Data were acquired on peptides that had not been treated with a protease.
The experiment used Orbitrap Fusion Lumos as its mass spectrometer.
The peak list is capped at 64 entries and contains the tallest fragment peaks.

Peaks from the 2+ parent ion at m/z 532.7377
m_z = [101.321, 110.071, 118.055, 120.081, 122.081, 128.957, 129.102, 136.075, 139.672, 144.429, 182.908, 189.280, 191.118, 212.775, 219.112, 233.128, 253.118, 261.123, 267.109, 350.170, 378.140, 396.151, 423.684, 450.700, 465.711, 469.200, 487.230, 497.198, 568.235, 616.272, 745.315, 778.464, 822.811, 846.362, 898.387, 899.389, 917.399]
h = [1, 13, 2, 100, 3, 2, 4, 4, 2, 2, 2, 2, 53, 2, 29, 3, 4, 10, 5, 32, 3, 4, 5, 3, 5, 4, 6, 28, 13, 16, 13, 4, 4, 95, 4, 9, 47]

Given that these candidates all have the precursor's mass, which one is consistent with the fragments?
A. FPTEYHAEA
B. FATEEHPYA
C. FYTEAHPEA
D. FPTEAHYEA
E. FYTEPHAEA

The answer is FATEEHPYA, option B. Matched b and y ions stand at 2 for A, 9 for B, 2 for C, 2 for D and 2 for E.

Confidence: 0.99
Identified fragments:
253.118	y2
350.170	y3
487.230	y4
616.272	y5
745.315	y6
846.362	y7
423.684	y7^2
917.399	y8
219.112	b2
899.389	y8-H2O
191.118	a2
233.128	internal-PY-CO
261.123	internal-PY
267.109	internal-EH
378.140	internal-EEH-H2O
396.151	internal-EEH
497.198	internal-TEEH
110.071	H immonium
120.081	F immonium
136.075	Y immonium